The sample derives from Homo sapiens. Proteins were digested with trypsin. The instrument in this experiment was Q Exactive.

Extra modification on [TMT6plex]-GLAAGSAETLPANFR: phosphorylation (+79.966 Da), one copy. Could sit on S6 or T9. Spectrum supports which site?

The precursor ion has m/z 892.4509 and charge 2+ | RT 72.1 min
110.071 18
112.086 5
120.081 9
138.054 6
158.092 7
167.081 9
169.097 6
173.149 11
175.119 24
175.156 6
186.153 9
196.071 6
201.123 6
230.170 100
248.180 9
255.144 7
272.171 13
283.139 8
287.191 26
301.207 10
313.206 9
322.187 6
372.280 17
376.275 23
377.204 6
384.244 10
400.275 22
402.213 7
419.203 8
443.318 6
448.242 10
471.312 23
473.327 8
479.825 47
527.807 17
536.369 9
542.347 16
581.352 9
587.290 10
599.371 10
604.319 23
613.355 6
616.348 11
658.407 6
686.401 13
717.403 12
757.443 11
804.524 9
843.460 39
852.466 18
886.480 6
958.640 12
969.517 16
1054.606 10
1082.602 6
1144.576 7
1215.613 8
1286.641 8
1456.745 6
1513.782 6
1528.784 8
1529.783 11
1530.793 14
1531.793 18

Site: T9. Peptide: [TMT6plex]-GLAAGSAET[Phospho]LPANFR. The assignment to T9 agrees with b6+ at 686.401, b7+ at 757.443 and b8+ at 886.480, while the assignment to S6 does not.

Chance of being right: 99%
Labelled peaks: 230.17 = tag ion, 843.46 = prec-H3PO4++, 287.19 = b1+, 175.12 = y1+, 471.31 = b3+, 604.32 = y5+, 400.28 = b2+, 372.28 = a2+, 542.35 = b4+, 969.52 = b9-H3PO4+, 686.40 = b6+, 717.40 = y6+, 757.44 = b7+, 599.37 = b5+, 587.29 = y5-NH3+, 120.08 = immonium F, 283.14 = internal PAN, 1215.61 = y12-H3PO4+, 419.20 = y3-NH3+, 1286.64 = y13-H3PO4+, 158.09 = y1-NH3+, 1144.58 = y11-H3PO4+, 443.32 = a3+, 658.41 = a6+, 1082.60 = b10-H3PO4+, 169.10 = internal PA, 322.19 = y2+, 886.48 = b8+, 112.09 = immonium R-NH3